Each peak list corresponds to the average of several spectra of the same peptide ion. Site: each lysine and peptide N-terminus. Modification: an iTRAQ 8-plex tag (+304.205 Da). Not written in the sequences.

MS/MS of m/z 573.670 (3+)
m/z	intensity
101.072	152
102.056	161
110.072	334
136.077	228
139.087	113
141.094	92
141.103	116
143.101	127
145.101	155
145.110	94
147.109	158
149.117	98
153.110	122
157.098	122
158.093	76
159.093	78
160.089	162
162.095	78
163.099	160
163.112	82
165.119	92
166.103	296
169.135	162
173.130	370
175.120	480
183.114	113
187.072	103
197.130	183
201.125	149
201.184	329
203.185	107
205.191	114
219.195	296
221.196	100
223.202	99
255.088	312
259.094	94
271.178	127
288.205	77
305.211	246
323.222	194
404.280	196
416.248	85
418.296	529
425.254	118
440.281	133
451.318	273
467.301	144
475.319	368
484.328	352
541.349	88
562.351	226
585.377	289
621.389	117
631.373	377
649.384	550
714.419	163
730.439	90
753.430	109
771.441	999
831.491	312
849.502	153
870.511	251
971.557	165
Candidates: {"LSGSVTVGETPVIR": 0.99}
Formula: C68[13C]7H131N20[15N]O24
Intensity explained: 56%
Bonds covered: 11 of 13
Protein's organism: Escherichia coli
Fragment matches: immonium E (102.056) | int VG (157.098) | y1-NH3 (158.093) | int PV-CO (169.135) | int VT-CO (173.130) | y1 (175.120) | int VT-H2O (183.114) | int GE (187.072) | int PV (197.130) | int VT (201.125) | y2-NH3 (271.178) | y2 (288.205) | tag ion (305.211) | b1 (418.296) | y4-NH3 (467.301) | y4 (484.328) | b3 (562.351) | y5 (585.377) | a4 (621.389) | b4-H2O (631.373) | b4 (649.384) | y6 (714.419) | b5-H2O (730.439) | y7-H2O (753.430) | y7 (771.441) | b6-H2O (831.491) | b6 (849.502) | y8 (870.511) | y9 (971.557)

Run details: Biological source: Escherichia coli. Ions fragmented via HCD.